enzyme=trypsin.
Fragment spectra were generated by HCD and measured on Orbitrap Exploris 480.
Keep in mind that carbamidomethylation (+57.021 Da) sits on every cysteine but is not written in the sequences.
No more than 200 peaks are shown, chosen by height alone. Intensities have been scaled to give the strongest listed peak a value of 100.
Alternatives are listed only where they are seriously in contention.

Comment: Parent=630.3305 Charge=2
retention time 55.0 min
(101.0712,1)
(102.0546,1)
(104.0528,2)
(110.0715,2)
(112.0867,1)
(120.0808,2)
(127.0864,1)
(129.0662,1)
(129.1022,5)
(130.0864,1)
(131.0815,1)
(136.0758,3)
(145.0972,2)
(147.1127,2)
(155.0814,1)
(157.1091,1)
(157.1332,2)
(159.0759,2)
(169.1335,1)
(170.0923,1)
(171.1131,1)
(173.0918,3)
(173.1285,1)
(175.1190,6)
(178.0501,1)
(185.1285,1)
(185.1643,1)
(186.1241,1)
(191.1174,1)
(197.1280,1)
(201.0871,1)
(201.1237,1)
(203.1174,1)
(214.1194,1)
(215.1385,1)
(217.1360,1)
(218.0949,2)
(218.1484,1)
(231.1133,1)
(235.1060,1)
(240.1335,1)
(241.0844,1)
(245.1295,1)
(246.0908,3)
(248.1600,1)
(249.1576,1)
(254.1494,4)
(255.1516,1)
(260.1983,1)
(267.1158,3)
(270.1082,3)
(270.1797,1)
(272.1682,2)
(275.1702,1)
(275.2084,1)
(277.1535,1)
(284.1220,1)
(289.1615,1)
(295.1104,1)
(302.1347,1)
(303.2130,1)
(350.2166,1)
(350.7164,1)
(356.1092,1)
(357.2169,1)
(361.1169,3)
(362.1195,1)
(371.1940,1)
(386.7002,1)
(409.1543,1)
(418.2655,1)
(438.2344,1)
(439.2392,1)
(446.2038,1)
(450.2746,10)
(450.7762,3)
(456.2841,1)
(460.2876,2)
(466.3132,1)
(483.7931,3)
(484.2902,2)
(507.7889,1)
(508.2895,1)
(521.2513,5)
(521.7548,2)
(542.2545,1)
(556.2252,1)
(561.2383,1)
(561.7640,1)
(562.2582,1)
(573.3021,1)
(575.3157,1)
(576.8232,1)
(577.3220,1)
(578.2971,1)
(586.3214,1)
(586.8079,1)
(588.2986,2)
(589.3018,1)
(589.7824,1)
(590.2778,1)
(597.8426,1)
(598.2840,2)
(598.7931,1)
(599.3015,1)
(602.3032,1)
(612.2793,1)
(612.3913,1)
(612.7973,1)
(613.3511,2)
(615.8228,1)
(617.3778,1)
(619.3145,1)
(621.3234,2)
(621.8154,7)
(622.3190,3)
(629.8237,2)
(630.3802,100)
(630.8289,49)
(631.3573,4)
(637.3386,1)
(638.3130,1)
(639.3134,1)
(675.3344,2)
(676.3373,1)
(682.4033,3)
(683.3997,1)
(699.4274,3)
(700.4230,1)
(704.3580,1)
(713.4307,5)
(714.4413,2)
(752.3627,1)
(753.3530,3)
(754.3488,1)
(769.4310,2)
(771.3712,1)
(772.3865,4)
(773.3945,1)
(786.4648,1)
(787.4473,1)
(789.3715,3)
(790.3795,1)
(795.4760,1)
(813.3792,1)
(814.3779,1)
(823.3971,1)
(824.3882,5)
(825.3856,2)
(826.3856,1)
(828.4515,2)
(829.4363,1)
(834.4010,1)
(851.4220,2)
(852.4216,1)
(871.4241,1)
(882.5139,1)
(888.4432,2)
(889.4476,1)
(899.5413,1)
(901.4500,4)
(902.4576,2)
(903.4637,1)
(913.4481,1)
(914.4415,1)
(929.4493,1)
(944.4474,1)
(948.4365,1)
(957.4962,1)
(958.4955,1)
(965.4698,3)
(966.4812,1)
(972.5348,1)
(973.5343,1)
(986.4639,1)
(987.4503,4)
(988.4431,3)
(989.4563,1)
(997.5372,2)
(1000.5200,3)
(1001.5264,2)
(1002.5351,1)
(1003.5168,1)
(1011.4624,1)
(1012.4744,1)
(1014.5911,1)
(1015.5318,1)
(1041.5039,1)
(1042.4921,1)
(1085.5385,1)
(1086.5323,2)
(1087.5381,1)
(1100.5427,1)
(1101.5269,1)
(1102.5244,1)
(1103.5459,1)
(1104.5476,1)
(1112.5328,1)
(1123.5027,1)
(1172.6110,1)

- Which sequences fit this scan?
  NMDLSPTGIRR
Reliability: 0.99

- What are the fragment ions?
  104.05 → M immonium
112.09 → R-NH3 immonium
157.11 → y1-H2O+
175.12 → y1+
218.09 → a2+
246.09 → b2+
350.22 → y6++
350.72 → y6++ isotope
361.12 → b3+
362.12 → b3+ isotope
450.27 → y8++
450.78 → y8++ isotope
507.79 → y9++
508.29 → y9++ isotope
561.24 → b5+
573.30 → y10++
621.32 → p-H2O++
621.82 → p-NH3++
622.32 → p-NH3++ isotope
682.40 → y6-NH3+
699.43 → y6+
769.43 → y7-NH3+
786.46 → y7+
882.51 → y8-NH3+
899.54 → y8+
901.45 → a9+
902.46 → a9+ isotope
903.46 → a9+ 2nd isotope
929.45 → b9+
997.54 → y9-NH3+
1085.54 → b10+
Probably mixed in: M[Oxidation]FNFEDANKK (2+), giving y1+ 147.11, y2+ 275.21, b2+ 295.11, b3+ 409.15, y4+ 460.29, b4+ 556.23, y5+ 575.32, y6+ 704.36, y7+ 851.42, y8+ 965.47, y9+ 1112.53